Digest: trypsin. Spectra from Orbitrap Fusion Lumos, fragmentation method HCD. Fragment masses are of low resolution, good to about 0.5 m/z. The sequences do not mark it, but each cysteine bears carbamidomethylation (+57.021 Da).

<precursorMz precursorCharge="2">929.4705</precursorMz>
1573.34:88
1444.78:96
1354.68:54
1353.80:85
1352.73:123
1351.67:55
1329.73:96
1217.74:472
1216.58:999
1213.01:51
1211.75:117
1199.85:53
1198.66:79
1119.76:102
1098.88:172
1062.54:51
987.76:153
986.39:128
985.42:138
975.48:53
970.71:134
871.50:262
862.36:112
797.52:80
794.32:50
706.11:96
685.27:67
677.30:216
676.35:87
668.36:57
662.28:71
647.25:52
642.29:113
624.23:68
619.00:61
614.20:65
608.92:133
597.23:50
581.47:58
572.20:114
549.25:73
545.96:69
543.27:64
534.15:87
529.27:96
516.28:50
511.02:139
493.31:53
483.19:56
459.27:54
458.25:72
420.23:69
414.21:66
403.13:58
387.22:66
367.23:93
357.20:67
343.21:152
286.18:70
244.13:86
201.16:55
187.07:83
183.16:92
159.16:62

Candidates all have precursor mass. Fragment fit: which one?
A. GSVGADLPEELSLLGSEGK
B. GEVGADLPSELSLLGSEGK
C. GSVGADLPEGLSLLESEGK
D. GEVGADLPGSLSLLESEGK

GEVGADLPGSLSLLESEGK (D).

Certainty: very strong
Fragment annotation: [(420.23, "y4+"), (549.25, "y5+ +E"), (662.28, "y6+ +L"), (862.36, "y8+ +SL"), (975.48, "y9+ +L"), (1062.54, "y10+ +S"), (1119.76, "y11+ +G"), (1216.58, "y12+ +P"), (608.92, "y12++"), (1329.73, "y13+ +L"), (1444.78, "y14+ +D"), (187.07, "b2+ +GE"), (286.18, "b3+ +V"), (343.21, "b4+ +G"), (414.21, "b5+ +A"), (529.27, "b6+ +D"), (642.29, "b7+ +L"), (403.13, "y4-NH3+"), (1198.66, "y12-H2O+"), (624.23, "b7-H2O+"), (159.16, "a2+"), (614.20, "a7+"), (1199.85, "y12-H2O+ 13C"), (1217.74, "y12+ 13C")]